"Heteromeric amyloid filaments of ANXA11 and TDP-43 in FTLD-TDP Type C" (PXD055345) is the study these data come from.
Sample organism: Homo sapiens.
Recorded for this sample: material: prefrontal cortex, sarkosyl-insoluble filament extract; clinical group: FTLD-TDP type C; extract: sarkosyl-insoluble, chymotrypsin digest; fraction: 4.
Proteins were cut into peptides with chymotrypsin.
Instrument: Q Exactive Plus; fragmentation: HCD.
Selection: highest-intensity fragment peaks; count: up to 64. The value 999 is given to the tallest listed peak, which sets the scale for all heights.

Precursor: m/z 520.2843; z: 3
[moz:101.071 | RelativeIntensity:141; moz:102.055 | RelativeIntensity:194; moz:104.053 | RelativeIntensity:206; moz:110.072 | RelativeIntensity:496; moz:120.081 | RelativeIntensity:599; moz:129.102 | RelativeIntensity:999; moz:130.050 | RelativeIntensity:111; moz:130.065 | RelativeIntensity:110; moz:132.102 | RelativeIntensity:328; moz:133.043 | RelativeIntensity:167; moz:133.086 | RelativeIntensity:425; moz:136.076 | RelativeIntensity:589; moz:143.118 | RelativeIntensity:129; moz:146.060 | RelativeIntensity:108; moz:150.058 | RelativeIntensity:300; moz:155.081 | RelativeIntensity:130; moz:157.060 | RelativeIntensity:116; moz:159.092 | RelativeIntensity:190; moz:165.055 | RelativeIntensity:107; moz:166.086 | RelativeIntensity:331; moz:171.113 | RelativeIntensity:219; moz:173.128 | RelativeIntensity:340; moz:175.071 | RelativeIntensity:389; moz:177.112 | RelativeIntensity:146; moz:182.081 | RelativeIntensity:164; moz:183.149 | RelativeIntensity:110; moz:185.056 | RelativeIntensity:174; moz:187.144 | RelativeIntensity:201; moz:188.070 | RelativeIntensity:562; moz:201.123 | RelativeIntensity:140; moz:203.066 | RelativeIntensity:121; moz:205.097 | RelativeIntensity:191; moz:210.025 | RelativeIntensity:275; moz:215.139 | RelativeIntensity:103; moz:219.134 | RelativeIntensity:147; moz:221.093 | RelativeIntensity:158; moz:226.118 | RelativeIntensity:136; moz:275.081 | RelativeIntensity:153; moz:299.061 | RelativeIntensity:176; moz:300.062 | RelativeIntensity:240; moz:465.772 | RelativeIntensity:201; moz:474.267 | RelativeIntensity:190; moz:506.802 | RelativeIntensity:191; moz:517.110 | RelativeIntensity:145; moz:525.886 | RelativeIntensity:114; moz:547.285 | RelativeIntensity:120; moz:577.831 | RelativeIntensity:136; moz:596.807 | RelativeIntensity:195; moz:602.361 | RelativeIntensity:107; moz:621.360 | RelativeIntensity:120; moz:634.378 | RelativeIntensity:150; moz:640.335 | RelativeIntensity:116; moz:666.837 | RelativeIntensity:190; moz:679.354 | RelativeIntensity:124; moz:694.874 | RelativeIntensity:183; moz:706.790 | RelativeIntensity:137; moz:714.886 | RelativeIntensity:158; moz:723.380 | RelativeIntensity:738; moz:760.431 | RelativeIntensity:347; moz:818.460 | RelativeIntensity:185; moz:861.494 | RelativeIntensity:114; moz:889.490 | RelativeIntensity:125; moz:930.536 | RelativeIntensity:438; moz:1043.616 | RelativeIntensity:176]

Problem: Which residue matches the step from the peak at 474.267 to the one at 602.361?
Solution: Gap: 128.094 | Match: lysine (K) | Residue mass: 128.095

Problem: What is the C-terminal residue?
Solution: Leucine or isoleucine, written L/I.

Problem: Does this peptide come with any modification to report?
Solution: Yes, list carbamidomethylation on C4.

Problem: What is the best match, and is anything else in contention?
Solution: IGGC(cam)QLGISAKGERL (99%)

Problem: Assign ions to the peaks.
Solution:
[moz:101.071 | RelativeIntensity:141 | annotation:imm(Q); moz:102.055 | RelativeIntensity:194 | annotation:imm(E); moz:104.053 | RelativeIntensity:206 | annotation:n/a; moz:110.072 | RelativeIntensity:496 | annotation:n/a; moz:120.081 | RelativeIntensity:599 | annotation:n/a; moz:129.102 | RelativeIntensity:999 | annotation:n/a; moz:130.050 | RelativeIntensity:111 | annotation:n/a; moz:130.065 | RelativeIntensity:110 | annotation:n/a; moz:132.102 | RelativeIntensity:328 | annotation:y1; moz:133.043 | RelativeIntensity:167 | annotation:imm(C(cam)); moz:133.086 | RelativeIntensity:425 | annotation:n/a; moz:136.076 | RelativeIntensity:589 | annotation:n/a; moz:143.118 | RelativeIntensity:129 | annotation:a2; moz:146.060 | RelativeIntensity:108 | annotation:n/a; moz:150.058 | RelativeIntensity:300 | annotation:n/a; moz:155.081 | RelativeIntensity:130 | annotation:n/a; moz:157.060 | RelativeIntensity:116 | annotation:n/a; moz:159.092 | RelativeIntensity:190 | annotation:n/a; moz:165.055 | RelativeIntensity:107 | annotation:n/a; moz:166.086 | RelativeIntensity:331 | annotation:n/a; moz:171.113 | RelativeIntensity:219 | annotation:b2; moz:173.128 | RelativeIntensity:340 | annotation:n/a; moz:175.071 | RelativeIntensity:389 | annotation:n/a; moz:177.112 | RelativeIntensity:146 | annotation:n/a; moz:182.081 | RelativeIntensity:164 | annotation:n/a; moz:183.149 | RelativeIntensity:110 | annotation:n/a; moz:185.056 | RelativeIntensity:174 | annotation:n/a; moz:187.144 | RelativeIntensity:201 | annotation:n/a; moz:188.070 | RelativeIntensity:562 | annotation:n/a; moz:201.123 | RelativeIntensity:140 | annotation:n/a; moz:203.066 | RelativeIntensity:121 | annotation:n/a; moz:205.097 | RelativeIntensity:191 | annotation:n/a; moz:210.025 | RelativeIntensity:275 | annotation:n/a; moz:215.139 | RelativeIntensity:103 | annotation:n/a; moz:219.134 | RelativeIntensity:147 | annotation:n/a; moz:221.093 | RelativeIntensity:158 | annotation:n/a; moz:226.118 | RelativeIntensity:136 | annotation:n/a; moz:275.081 | RelativeIntensity:153 | annotation:int GGC(cam); moz:299.061 | RelativeIntensity:176 | annotation:n/a; moz:300.062 | RelativeIntensity:240 | annotation:n/a; moz:465.772 | RelativeIntensity:201 | annotation:y9(2+); moz:474.267 | RelativeIntensity:190 | annotation:y4; moz:506.802 | RelativeIntensity:191 | annotation:n/a; moz:517.110 | RelativeIntensity:145 | annotation:n/a; moz:525.886 | RelativeIntensity:114 | annotation:n/a; moz:547.285 | RelativeIntensity:120 | annotation:n/a; moz:577.831 | RelativeIntensity:136 | annotation:y11-17(2+); moz:596.807 | RelativeIntensity:195 | annotation:n/a; moz:602.361 | RelativeIntensity:107 | annotation:y5; moz:621.360 | RelativeIntensity:120 | annotation:n/a; moz:634.378 | RelativeIntensity:150 | annotation:n/a; moz:640.335 | RelativeIntensity:116 | annotation:n/a; moz:666.837 | RelativeIntensity:190 | annotation:n/a; moz:679.354 | RelativeIntensity:124 | annotation:n/a; moz:694.874 | RelativeIntensity:183 | annotation:y13(2+); moz:706.790 | RelativeIntensity:137 | annotation:n/a; moz:714.886 | RelativeIntensity:158 | annotation:n/a; moz:723.380 | RelativeIntensity:738 | annotation:y14(2+); moz:760.431 | RelativeIntensity:347 | annotation:y7; moz:818.460 | RelativeIntensity:185 | annotation:n/a; moz:861.494 | RelativeIntensity:114 | annotation:n/a; moz:889.490 | RelativeIntensity:125 | annotation:n/a; moz:930.536 | RelativeIntensity:438 | annotation:y9; moz:1043.616 | RelativeIntensity:176 | annotation:y10]

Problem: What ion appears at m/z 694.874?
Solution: What appears at m/z 694.874 is y13(2+), namely the last 13 residues (GCQLGISAKGERL), charge 2+.

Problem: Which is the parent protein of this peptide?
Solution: Rabphilin-3A (RPH3A, Q9Y2J0), residues 651 to 665.